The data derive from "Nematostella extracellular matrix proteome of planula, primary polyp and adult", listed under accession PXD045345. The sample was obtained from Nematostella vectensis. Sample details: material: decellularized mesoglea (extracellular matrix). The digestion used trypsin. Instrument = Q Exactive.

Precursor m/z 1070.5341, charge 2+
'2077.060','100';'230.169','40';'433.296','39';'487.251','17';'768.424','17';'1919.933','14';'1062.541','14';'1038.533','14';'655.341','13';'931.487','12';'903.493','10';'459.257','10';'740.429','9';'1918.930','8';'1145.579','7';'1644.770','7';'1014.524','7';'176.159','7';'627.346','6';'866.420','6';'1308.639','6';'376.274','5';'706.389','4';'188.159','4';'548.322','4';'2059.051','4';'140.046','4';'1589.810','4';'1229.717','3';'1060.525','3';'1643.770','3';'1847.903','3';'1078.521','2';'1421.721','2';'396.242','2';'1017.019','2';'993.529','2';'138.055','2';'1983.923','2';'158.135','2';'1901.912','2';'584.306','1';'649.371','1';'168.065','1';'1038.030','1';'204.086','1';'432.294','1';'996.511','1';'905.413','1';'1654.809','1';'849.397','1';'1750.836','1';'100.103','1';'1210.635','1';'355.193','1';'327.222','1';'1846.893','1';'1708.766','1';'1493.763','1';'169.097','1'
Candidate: [TMT6plex]-PC[Carbamidomethyl]PAIYM[Oxidation]PVC[Carbamidomethyl]GTDGK[TMT6plex]
Conf.: highly likely
Modifications: a TMT 6/10/11-plex tag on the N-terminus, carbamidomethylation on C2, oxidation on M7, carbamidomethylation on C10 and a TMT 6/10/11-plex tag on K15
Formula: C87[13C]8H152N20[15N]2O27S3
Monoisotopic mass: 2139.0568 Da
Explained intensity: 58%
Bond coverage: 13 of 14
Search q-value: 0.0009
From protein: Kazal-like domain-containing protein (NEMVEDRAFT_v1g205537, A7S1Y8)
Organism: Nematostella vectensis
Residues the ladder does not order: P8-V9
Peak assignments: 230.169 = cleaved tag, 327.222 = b_1, 376.274 = y_1, 433.296 = y_2, 459.257 = a_2, 487.251 = b_2, 548.322 = y_3, 584.306 = b_3, 627.346 = a_4, 649.371 = y_4, 655.341 = b_4, 706.389 = y_5, 740.429 = a_5, 768.424 = b_5, 849.397 = y_6-17, 866.420 = y_6, 903.493 = a_6, 931.487 = b_6, 1014.524 = b_7-64, 1038.533 = precursor-64^2, 1062.541 = y_8, 1078.521 = b_7, 1145.579 = y_9-64, 1308.639 = y_10-64, 1421.721 = y_11-64, 1589.810 = y_13-64, 1643.770 = b_13-64